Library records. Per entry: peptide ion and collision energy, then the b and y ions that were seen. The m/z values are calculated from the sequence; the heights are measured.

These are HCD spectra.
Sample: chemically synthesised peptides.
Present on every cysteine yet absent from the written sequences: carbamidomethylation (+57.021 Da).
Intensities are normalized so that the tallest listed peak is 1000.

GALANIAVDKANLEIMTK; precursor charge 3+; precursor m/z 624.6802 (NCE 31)
129.0659 <110> [b2]
147.1128 <255> [y1]
242.1499 <607> [b3]
248.1605 <504> [y2]
311.1674 <32> [y5 2+]
313.1870 <154> [b4]
379.2010 <220> [y3]
427.2299 <83> [b5]
492.2850 <152> [y4]
524.2970 <121> [y9 2+]
581.8105 <172> [y10 2+]
621.3276 <123> [y5]
631.3447 <261> [y11 2+]
666.8632 <1000> [y12 2+]
723.4053 <273> [y13 2+]
734.4117 <71> [y6]
780.4267 <565> [y14 2+]
815.9453 <730> [y15 2+]
848.4546 <128> [y7]
872.4873 <173> [y16 2+]
919.4918 <199> [y8]
1047.5867 <67> [y9]
1162.6136 <162> [y10]
1261.6820 <76> [y11]
1332.7191 <81> [y12]

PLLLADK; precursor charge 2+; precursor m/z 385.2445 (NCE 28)
147.1128 <237> [y1]
211.1441 <554> [b2]
262.1397 <206> [y2]
324.2282 <177> [b3]
333.1768 <238> [y3]
437.3122 <40> [b4]
446.2609 <342> [y4]
559.3450 <1000> [y5]
672.4291 <641> [y6]

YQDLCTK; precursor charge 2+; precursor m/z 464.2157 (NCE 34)
147.1128 <251> [y1]
248.1605 <258> [y2]
292.1292 <206> [b2]
407.1561 <99> [b3]
408.1911 <412> [y3]
521.2752 <290> [y4]
636.3021 <1000> [y5]
764.3607 <345> [y6]

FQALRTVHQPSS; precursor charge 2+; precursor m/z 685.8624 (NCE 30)
193.0819 <150> [y2]
276.1343 <109> [b2]
290.1347 <1000> [y3]
347.1714 <55> [b3]
408.7400 <9> [b7 2+]
418.1932 <87> [y4]
477.2694 <308> [b8 2+]
541.2987 <795> [b9 2+]
548.2989 <17> [y10 2+]
555.2521 <74> [y5]
589.8251 <38> [b10 2+]
612.3282 <27> [y11 2+]
616.3566 <38> [b5]
633.3411 <119> [b11 2+]
717.4042 <32> [b6]
755.3682 <10> [y7]
816.4727 <219> [b7]
911.4694 <24> [y8]
953.5316 <546> [b8]
1024.5535 <27> [y9]
1081.5901 <810> [b9]
1095.5906 <102> [y10]
1223.6492 <8> [y11]

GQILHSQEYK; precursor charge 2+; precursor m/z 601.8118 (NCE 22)
147.1128 <239> [y1]
186.0873 <867> [b2]
299.1714 <783> [b3]
310.1761 <1000> [y2]
396.1878 <66> [y6 2+]
412.2554 <242> [b4]
439.2187 <68> [y3]
447.2274 <30> [b8 2+]
452.7298 <218> [y7 2+]
509.2718 <577> [y8 2+]
528.7591 <66> [b9 2+]
549.3143 <398> [b5]
567.2773 <82> [y4]
573.3011 <71> [y9 2+]
636.3464 <85> [b6]
654.3093 <580> [y5]
764.4050 <86> [b7]
791.3682 <936> [y6]
893.4476 <761> [b8]
904.4523 <694> [y7]
1017.5364 <353> [y8]
1056.5109 <296> [b9]

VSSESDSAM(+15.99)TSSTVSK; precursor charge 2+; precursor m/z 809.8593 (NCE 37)
147.1128 <176> [y1]
187.1077 <566> [b2]
234.1448 <1000> [y2]
333.2133 <300> [y3]
434.2609 <371> [y4]
521.2930 <338> [y5]
608.3250 <494> [y6]
709.3727 <807> [y7]
856.4081 <482> [y8]
927.4452 <381> [y9]
1014.4772 <432> [y10]
1129.5042 <244> [y11]
1216.5361 <388> [y12]
1432.6108 <130> [y14]

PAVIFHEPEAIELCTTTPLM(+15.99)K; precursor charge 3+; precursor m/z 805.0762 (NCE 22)
147.1128 <75> [y1]
169.0972 <55> [b2]
268.1656 <64> [b3]
294.1482 <53> [y2]
381.2496 <34> [b4]
397.7134 <14> [b7 2+]
404.2177 <11> [y7 2+]
484.2330 <100> [y8 2+]
504.2850 <625> [y4]
510.7611 <62> [b9 2+]
528.3181 <16> [b5]
540.7750 <145> [y9 2+]
546.2797 <293> [b10 2+]
602.8217 <187> [b11 2+]
605.3327 <205> [y5]
661.8384 <37> [y11 2+]
665.3770 <29> [b6]
667.3430 <1000> [b12 2+]
706.3804 <230> [y6]
723.8850 <341> [b13 2+]
794.4196 <95> [b7]
803.9003 <156> [b14 2+]
807.4280 <377> [y7]
810.4046 <60> [y14 2+]
854.4242 <58> [b15 2+]
904.9480 <37> [b16 2+]
955.4719 <86> [b17 2+]
967.4587 <444> [y8]
1016.9896 <24> [y17 2+]
1020.5149 <33> [b9]
1060.5403 <25> [b19 2+]
1073.5316 <32> [y18 2+]
1080.5427 <196> [y9]
1091.5520 <151> [b10]
1123.0658 <34> [y19 2+]
1134.0580 <37> [b20 2+]
1204.6361 <120> [b11]
1209.5853 <121> [y10]
1322.6694 <16> [y11]
1333.6787 <154> [b12]
1446.7627 <64> [b13]